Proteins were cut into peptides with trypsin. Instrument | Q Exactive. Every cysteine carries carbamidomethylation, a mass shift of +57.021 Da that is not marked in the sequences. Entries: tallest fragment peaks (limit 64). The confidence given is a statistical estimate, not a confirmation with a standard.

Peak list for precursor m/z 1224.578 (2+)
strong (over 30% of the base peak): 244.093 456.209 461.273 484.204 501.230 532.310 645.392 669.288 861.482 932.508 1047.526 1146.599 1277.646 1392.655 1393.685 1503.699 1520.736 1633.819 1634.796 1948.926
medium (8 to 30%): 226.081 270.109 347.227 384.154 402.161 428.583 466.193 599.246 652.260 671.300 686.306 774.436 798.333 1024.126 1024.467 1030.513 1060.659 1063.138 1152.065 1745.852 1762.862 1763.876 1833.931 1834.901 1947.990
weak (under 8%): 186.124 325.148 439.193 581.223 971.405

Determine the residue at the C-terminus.
Lysine (K)

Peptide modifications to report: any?
No, none to report.

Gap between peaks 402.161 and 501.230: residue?
Observed difference: 99.069. Matching residue: valine (V). Residue mass: 99.068.

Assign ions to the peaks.
mz,ion
347.227,y3
461.273,y4
532.310,y5
645.392,y6
774.436,y7
861.482,y8
932.508,y9
1047.526,y10
1146.599,y11
1277.646,y12
1392.655,y13
1520.736,y14
1633.819,y15
1762.862,y16
402.161,b4
501.230,b5
686.306,b7
1030.513,y10-NH3
1503.699,y14-NH3
1745.852,y16-NH3
270.109,b3-H2O
384.154,b4-H2O
484.204,b5-NH3
669.288,b7-NH3
798.333,b8-NH3
226.081,int. EN-H2O
244.093,int. EN
1763.876,y16 isotope

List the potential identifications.
1) GTENVNAELQDMVDASELANSIK	0.99

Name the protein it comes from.
Sugar transport protein 7 (STP7, O04249), residues 249 to 271.

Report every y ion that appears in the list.
y3, y4, y5, y6, y7, y8, y9, y10, y11, y12, y13, y14, y15 and y16.